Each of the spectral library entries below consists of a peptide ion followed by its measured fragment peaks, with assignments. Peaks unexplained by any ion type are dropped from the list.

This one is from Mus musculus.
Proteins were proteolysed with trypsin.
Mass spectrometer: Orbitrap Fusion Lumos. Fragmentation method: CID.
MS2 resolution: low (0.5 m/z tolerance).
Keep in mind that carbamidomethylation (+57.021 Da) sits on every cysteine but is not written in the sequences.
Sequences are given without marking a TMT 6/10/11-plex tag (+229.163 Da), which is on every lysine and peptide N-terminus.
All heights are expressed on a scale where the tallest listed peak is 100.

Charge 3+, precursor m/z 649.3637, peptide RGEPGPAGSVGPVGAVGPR
peak 286.69 / 16 "b3(2+)"
peak 412.26 / 15 "b6(2+)"
peak 447.90 / 16 "b7(2+)"
peak 476.44 / 17 "b8(2+)"
peak 510.97 / 23 "b9-H2O(2+)"
peak 520.03 / 88 "b9(2+)"
peak 560.47 / 26 "b10-H2O(2+)"
peak 569.46 / 90 "b10(2+)"
peak 572.25 / 16 "b3"
peak 598.10 / 100 "b11(2+)"
peak 643.57 / 11 "parent-H2O(3+)"
peak 688.11 / 16 "y16(2+)"
peak 752.37 / 48 "y8"
peak 753.32 / 26 "y8 13C"
peak 809.45 / 95 "y9 or b16(2+)"
peak 894.63 / 16 "b7"
peak 908.50 / 18 "y10"
Est. probability: 0.99